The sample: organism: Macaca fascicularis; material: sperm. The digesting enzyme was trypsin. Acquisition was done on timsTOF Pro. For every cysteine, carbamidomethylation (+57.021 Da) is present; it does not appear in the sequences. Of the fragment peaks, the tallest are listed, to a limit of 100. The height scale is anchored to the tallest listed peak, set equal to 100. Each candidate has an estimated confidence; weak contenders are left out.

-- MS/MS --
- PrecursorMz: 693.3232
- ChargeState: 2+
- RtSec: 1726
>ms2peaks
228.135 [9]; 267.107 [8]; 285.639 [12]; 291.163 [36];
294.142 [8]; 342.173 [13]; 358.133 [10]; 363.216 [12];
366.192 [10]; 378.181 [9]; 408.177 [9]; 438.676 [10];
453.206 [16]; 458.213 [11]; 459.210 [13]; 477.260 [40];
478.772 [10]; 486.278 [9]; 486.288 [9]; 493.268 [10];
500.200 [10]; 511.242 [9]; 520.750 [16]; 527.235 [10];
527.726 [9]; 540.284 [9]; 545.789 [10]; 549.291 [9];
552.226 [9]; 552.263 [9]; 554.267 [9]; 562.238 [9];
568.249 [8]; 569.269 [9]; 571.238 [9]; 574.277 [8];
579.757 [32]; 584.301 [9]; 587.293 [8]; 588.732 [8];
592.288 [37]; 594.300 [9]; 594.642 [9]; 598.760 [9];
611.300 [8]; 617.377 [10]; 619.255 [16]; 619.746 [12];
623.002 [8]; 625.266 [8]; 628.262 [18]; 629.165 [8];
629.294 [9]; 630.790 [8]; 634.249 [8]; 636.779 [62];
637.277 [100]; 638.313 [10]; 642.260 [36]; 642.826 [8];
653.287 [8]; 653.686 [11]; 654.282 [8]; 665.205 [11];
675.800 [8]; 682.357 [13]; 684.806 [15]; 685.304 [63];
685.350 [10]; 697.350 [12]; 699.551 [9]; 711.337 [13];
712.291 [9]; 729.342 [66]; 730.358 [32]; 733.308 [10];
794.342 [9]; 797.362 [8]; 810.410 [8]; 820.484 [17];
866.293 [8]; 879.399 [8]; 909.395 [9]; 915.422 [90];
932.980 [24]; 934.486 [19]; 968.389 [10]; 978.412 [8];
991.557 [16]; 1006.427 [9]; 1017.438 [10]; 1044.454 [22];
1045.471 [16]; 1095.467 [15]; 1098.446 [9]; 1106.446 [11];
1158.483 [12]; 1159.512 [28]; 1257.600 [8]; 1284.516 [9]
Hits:
#1 INNEWHDSVSGK, 99%
Precursor mass error: -3.8 ppm
Bonds covered: 8 of 11
Precursor neutral mass: 1384.632 Da
Specificity: one end was not made by the enzyme
Residues whose order the peaks leave open: S8-V9, S10-K12
Fragment matches:
b(2)	228.135
y(3)	291.163
b(3)	342.173
int. NNE	358.133
b(4)-H2O	453.206
y(8)++	458.213
y(5)	477.260
y(10)-NH3++	571.238
y(6)-H2O	574.277
y(10)++	579.757
y(6)	592.288
y(11)-NH3++	628.262
y(11)++	636.779
p-NH3++	684.806
y(7)-H2O	711.337
y(7)	729.342
b(6)	794.342
y(8)	915.422
b(8)-H2O	978.412
y(9)	1044.454
b(9)	1095.467
y(10)	1158.483